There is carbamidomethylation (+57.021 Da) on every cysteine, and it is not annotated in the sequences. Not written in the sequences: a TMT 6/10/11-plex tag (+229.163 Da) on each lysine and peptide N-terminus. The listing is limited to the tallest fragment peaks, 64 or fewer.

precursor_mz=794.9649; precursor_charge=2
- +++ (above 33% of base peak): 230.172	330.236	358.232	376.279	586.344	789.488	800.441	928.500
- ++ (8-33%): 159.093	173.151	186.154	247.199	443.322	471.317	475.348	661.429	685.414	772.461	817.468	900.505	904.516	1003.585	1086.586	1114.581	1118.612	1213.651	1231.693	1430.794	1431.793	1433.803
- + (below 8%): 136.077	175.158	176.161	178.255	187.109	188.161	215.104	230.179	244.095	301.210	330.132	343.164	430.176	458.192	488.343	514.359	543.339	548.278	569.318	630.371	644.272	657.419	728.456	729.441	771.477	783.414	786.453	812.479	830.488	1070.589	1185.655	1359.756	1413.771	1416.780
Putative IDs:
1. QIDVDQWVK	very strong
Mods: only the fixed ones
Chemical formula: C67[13C]8H119N15[15N]2O20
Calculated monoisotopic mass: 1587.9026 Da
Matched intensity: 84%
Backbone bonds with an ion: 8 of 8
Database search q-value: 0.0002
From protein: Nitrate reductase (napA, B8G227)
Protein positions: 44-52
Taxon: Desulfitobacterium hafniense
Observed mass: 1587.915 Da
Peak labels: 376.279 is y1; 475.348 is y2; 661.429 is y3; 789.488 is y4; 904.516 is y5; 1003.585 is y6; 1118.612 is y7; 1231.693 is y8; 358.232 is b1; 471.317 is b2; 586.344 is b3; 685.414 is b4; 800.441 is b5; 928.500 is b6; 1114.581 is b7; 1213.651 is b8; 771.477 is y4-H2O; 772.461 is y4-NH3; 569.318 is b3-NH3; 783.414 is b5-NH3; 330.236 is a1; 443.322 is a2; 657.419 is a4; 900.505 is a6; 1086.586 is a7; 1185.655 is a8; 786.453 is precursor-NH3²⁺; 187.109 is internal-DV-CO; 215.104 is internal-DV; 244.095 is internal-DQ; 330.132 is internal-DVD; 343.164 is internal-VDQ; 430.176 is internal-DQW; 458.192 is internal-DVDQ; 159.093 is imm W; 230.172 is whole tag

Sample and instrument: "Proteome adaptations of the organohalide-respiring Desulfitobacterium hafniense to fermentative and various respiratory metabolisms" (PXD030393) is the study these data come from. The specimen is from Desulfitobacterium hafniense DCB-2. The sample: strain: DCB-2; material: cells; extract: OFF-Gel peptide fraction; fraction: 01. Cleaved with trypsin. The mass spectrometer used was Orbitrap Fusion Lumos, with HCD as the fragmentation method.